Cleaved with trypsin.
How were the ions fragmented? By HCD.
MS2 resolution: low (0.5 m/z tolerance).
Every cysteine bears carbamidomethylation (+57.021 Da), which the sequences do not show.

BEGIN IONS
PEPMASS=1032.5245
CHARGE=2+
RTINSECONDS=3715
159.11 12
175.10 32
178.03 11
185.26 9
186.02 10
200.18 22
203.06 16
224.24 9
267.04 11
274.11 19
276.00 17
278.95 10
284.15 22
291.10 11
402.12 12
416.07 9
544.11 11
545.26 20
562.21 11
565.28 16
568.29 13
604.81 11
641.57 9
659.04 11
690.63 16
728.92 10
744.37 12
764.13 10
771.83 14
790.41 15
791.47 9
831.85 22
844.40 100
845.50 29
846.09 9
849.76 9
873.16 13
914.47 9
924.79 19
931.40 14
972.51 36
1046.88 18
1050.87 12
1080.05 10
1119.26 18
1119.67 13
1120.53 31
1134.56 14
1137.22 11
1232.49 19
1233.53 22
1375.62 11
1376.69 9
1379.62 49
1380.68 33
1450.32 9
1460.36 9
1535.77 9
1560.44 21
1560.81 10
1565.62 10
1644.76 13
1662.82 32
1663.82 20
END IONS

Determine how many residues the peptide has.
18 residues in total.

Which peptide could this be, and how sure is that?
SDAQPSVFLFKPSDEQLR
ID confidence: 99%

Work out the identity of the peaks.
175.10 = y1 +R; 545.26 = y4 +EQL; 844.40 = y7 +PSD; 972.51 = y8 +K; 1119.67 = y9 +F; 1232.49 = y10 +L; 1379.62 = y11 +F; 690.63 = y11^2; 1662.82 = y14 +PSV; 831.85 = y14^2; 931.40 = y16^2 +AQ; 203.06 = b2 +SD; 274.11 = b3 +A; 402.12 = b4 +Q; 186.02 = b2-17; 568.29 = b6-18; 845.50 = y7 13C; 1380.68 = y11 13C; 1663.82 = y14 13C

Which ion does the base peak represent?
At m/z 844.40 the ion is y7, which denotes the last 7 residues (PSDEQLR), charge 1+.

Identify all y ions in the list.
y1, y4, y7, y8, y9, y10, y11, y14 and y16.

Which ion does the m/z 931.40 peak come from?
The signal at m/z 931.40 corresponds to y16^2, namely the last 16 residues (AQPSVFLFKPSDEQLR), charge 2+.